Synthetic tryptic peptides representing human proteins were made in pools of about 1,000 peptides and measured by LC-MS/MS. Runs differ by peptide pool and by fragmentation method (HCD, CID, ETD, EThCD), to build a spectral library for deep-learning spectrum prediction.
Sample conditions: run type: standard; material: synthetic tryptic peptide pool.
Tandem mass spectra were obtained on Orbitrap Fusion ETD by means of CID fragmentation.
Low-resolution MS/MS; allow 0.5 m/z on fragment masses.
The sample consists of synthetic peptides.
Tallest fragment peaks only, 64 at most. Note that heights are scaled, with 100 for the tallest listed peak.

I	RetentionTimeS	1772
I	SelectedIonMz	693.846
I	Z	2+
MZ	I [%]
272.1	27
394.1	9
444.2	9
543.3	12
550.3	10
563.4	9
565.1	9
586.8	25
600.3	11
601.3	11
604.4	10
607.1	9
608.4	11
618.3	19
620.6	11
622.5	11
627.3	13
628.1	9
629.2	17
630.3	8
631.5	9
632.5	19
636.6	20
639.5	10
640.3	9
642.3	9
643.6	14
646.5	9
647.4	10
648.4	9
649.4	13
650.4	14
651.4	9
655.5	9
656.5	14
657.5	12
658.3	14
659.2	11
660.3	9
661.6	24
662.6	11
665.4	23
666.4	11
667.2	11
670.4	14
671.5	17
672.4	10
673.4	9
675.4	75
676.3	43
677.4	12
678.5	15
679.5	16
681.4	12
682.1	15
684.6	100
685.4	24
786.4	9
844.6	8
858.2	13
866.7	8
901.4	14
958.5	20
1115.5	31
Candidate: TLTIGDGGEVGDPR, probability 99%
Calculated monoisotopic mass: 1385.6787 Da; Bonds covered: 8 of 13; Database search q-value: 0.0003; Cleavage: one end was not made by the enzyme
Fragment annotation: y2 (272.1) | y4 (444.2) | y5 (543.3) | y8 (786.4) | y9 (901.4) | y10 (958.5) | y12²⁺ (586.8) | b6 (601.3) | b7 (658.3) | b12 (1115.5) | precursor-H2O²⁺ (684.6)